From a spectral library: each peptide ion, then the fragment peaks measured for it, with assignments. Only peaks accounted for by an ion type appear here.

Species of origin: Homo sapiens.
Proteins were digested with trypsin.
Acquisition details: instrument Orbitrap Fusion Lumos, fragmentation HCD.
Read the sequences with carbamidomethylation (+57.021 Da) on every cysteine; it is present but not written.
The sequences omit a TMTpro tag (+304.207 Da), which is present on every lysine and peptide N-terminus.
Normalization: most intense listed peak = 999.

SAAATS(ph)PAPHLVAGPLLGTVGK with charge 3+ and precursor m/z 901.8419
mz:207.123 ab:240 = internal PH-CO
mz:235.118 ab:469 = internal PH
mz:348.202 ab:192 = internal PHL
mz:392.245 ab:108 = b1
mz:447.270 ab:150 = internal PHLV
mz:451.319 ab:218 = y1
mz:463.282 ab:135 = b2
mz:508.340 ab:824 = y2
mz:518.307 ab:145 = internal PHLVA
mz:534.320 ab:218 = b3
mz:589.316 ab:403 = b10-H3PO4²⁺
mz:605.357 ab:290 = b4
mz:607.409 ab:269 = y3
mz:638.305 ab:483 = b10²⁺
mz:645.858 ab:251 = b11-H3PO4²⁺
mz:694.847 ab:332 = b11²⁺
mz:695.393 ab:201 = b12-H3PO4²⁺
mz:706.404 ab:122 = b5
mz:708.456 ab:227 = y4
mz:730.910 ab:131 = b13-H3PO4²⁺
mz:731.405 ab:141 = b13-H3PO4²⁺ iso1
mz:744.381 ab:245 = b12²⁺
mz:759.423 ab:152 = b14-H3PO4²⁺
mz:765.478 ab:999 = y5
mz:775.425 ab:910 = b6-H3PO4
mz:779.900 ab:168 = b13²⁺
mz:832.013 ab:324 = y14²⁺
mz:878.561 ab:349 = y6
mz:913.477 ab:124 = b16²⁺
mz:916.058 ab:186 = y16²⁺
mz:943.515 ab:184 = b8-H3PO4
mz:1041.492 ab:355 = b8
mz:1088.697 ab:693 = y8
mz:1145.718 ab:924 = y9
mz:1216.756 ab:832 = y10
mz:1315.824 ab:392 = y11
mz:1428.907 ab:167 = y12
Est. probability: 98%